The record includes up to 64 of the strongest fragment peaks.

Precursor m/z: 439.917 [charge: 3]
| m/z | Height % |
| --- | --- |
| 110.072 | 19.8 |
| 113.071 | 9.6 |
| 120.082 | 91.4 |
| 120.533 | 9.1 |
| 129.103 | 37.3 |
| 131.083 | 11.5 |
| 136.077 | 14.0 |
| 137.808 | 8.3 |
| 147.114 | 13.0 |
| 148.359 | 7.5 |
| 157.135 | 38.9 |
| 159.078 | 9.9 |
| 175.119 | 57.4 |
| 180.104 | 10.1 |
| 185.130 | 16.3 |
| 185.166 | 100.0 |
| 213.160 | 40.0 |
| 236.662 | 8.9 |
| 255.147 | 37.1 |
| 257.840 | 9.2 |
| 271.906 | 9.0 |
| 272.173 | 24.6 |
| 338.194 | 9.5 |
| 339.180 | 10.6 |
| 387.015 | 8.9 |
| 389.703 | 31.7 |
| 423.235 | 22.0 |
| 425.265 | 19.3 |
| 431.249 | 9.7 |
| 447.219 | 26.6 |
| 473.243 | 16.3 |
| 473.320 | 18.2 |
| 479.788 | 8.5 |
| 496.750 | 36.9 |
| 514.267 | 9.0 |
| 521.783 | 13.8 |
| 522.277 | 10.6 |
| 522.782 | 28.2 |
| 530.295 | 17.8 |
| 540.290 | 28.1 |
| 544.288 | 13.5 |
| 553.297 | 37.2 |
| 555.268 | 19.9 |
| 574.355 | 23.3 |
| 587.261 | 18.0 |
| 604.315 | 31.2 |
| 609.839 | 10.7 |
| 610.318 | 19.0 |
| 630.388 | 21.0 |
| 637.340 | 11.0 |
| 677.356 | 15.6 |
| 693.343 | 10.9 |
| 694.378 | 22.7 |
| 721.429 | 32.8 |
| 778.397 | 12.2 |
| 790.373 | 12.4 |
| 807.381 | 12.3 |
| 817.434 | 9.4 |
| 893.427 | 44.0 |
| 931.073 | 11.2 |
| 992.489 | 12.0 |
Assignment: VILVDTHDLHR (0.99)
Backbone bonds with an ion: 9 of 10; From protein: Alanine-tRNA ligase (DEACI_2567, A0A8S0Y3H2); Location: 67-77; Protein's organism: Acididesulfobacillus acetoxydans
Peak identities: imm H at 110.072, y_1 at 175.119, a_2 at 185.166, b_2 at 213.160, y_5 2+ at 339.180, y_6 2+ at 389.703, y_3 at 425.265, y_7 2+ at 447.219, y_8 2+ at 496.750, y_4-H2O at 522.277, y_4 at 540.290, y_9-H2O 2+ at 544.288, y_9 2+ at 553.297, y_10 2+ at 609.839, y_5 at 677.356, y_6 at 778.397, y_7 at 893.427, y_8 at 992.489

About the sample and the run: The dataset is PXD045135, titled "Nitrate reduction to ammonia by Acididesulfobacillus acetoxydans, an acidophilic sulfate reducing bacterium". Species sampled: Acididesulfobacillus acetoxydans. Sample details: strain: DSM 29876; material: cells; medium: anoxic basal medium with glycerol and yeast extract; time: mid-exponential phase; treatment: sulfate as electron acceptor (20 mM sulfate). Proteolytic enzyme: trypsin. Fragmentation was carried out by HCD, with Orbitrap Exploris 480 as the instrument.